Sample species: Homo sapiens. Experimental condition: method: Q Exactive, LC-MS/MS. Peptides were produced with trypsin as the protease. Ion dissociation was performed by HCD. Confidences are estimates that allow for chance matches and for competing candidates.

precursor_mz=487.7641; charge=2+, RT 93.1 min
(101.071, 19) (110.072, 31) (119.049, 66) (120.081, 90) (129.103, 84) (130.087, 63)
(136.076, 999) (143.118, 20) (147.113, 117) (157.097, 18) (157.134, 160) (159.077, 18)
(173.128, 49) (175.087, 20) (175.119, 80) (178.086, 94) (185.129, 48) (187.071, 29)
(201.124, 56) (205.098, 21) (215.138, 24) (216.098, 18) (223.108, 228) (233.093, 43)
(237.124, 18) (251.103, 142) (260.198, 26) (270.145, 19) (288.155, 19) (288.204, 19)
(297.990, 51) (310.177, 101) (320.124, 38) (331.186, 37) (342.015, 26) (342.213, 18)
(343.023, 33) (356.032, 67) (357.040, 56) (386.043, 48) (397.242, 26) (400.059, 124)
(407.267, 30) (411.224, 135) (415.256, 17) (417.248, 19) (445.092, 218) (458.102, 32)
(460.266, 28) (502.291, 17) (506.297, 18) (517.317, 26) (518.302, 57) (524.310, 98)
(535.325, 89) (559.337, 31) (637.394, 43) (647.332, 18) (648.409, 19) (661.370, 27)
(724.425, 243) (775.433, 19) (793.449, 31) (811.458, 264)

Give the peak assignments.
147.113 y1+ | 310.177 y2+ | 411.224 y3+ | 524.310 y4+ | 637.394 y5+ | 724.425 y6+ | 811.458 y7+ | 251.103 b2+ | 129.103 y1-H2O+ | 130.087 y1-NH3+ | 506.297 y4-H2O+ | 793.449 y7-H2O+ | 233.093 b2-H2O+ | 320.124 b3-H2O+ | 223.108 a2+ | 173.128 internal SL-CO | 201.124 internal SL | 215.138 internal LT | 270.145 internal SSL-H2O | 288.155 internal SSL | 415.256 internal SLLT | 136.076 Imm-Y

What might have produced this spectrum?
YSSLLTYK
Confidence: confident, 99%
Other contenders: none

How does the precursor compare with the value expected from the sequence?
Calc. m/z 487.7633, error +1.6 ppm.

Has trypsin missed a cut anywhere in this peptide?
There are none.

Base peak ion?
That peak, m/z 136.076, is Imm-Y: the immonium ion of tyrosine.

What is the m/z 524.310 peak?
The ion at m/z 524.310 is y4+, corresponding to the last 4 residues (LTYK), charge 1+.